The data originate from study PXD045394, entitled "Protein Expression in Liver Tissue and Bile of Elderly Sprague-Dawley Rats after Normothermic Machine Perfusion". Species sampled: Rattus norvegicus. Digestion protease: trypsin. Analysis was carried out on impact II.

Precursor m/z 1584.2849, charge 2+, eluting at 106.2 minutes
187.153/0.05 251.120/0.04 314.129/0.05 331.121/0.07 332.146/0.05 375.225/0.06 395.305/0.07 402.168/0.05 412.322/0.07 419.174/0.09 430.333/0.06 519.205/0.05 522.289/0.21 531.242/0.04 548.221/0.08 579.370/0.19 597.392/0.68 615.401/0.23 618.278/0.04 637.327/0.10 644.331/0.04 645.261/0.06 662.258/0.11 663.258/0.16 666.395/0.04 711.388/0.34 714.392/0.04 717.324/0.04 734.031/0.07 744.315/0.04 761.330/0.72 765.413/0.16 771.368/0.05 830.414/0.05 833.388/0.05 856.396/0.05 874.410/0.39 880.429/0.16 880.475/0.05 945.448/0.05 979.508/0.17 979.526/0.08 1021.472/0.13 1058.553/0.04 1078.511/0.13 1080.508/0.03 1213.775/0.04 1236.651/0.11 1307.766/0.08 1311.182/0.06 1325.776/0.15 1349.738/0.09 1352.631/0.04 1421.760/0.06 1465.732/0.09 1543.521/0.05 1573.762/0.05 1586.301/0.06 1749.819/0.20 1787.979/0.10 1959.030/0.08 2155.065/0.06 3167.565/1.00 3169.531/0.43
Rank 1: [Acetyl]-TSTSENVLFGMGNPLLDISAVVDKDFLDK - very high
Modified residues: acetylation on the N-terminus; Elemental formula: C140H223N33O48S; Calculated monoisotopic mass: 3166.5744 Da; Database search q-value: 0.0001
Interpreted peaks: b3-H2O at 314.129, int. SEN at 331.121, b3 at 332.146, y3 at 375.225, b4 at 419.174, y4 at 522.289, b5 at 548.221, y5 at 637.327, b6 at 662.258, b7-NH3 at 744.315, b7 at 761.330, y6 at 765.413, b8-H2O at 856.396, b8 at 874.410, y7 at 880.429, y8 at 979.508, b9 at 1021.472, b10 at 1078.511, y11 at 1236.651, y12 at 1349.738, y16 at 1787.979, y18 at 1959.030, precursor at 3167.565